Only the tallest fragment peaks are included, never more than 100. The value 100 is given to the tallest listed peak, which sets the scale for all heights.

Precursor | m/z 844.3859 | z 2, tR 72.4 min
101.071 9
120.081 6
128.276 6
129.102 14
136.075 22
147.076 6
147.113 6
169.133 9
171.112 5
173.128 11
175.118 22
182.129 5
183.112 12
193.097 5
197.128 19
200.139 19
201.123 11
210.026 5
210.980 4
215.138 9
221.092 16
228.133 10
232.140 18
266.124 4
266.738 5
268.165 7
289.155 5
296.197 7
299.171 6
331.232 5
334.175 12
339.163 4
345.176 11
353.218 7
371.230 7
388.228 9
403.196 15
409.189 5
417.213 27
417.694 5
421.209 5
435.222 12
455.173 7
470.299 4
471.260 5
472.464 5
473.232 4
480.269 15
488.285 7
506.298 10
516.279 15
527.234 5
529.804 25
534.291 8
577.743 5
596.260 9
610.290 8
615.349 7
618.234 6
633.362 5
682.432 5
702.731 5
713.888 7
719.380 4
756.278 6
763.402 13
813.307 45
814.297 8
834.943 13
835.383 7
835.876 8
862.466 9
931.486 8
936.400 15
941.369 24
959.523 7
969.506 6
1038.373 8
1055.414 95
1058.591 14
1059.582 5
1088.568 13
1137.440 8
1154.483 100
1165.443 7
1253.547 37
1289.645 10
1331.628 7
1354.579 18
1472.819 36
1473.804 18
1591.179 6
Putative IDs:
1. YGLTVVNQGC(cam)C(cam)GFGR, probability 0.99
Calculated mass: 1686.7606 Da
Share of listed intensity explained: 53%
Precursor neutral mass: 1686.757 Da
Fragment matches: 175.118 -> y(1) +R, 232.140 -> y(2) +G, 596.260 -> y(5) +C(cam)GF, 813.307 -> y(7) +GC(cam), 941.369 -> y(8) +Q, 1055.414 -> y(9) +N, 1154.483 -> y(10) +V, 577.743 -> y(10)++, 1253.547 -> y(11) +V, 221.092 -> b(2) +YG, 334.175 -> b(3) +L, 435.222 -> b(4) +T, 534.291 -> b(5) +V, 633.362 -> b(6) +V, 417.213 -> b(4)-H2O, 516.279 -> b(5)-H2O, 615.349 -> b(6)-H2O, 193.097 -> a(2), 506.298 -> a(5), 835.383 -> precursor-H2O++, 835.876 -> precursor-NH3++, 171.112 -> int GL, 173.128 -> int TV-CO, 183.112 -> int TV-H2O, 197.128 -> int LT-H2O, 201.123 -> int TV, 215.138 -> int LT, 371.230 -> int GLTV, 101.071 -> Q immonium, 120.081 -> F immonium, 136.075 -> Y immonium

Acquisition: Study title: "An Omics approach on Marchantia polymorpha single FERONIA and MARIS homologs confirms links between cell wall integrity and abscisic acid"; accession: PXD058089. The sample was prepared from Marchantia polymorpha. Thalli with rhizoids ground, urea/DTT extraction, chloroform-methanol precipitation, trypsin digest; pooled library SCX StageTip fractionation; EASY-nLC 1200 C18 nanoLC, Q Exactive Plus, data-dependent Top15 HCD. The proteins underwent trypsin digestion. Instrument: Q Exactive Plus, HCD.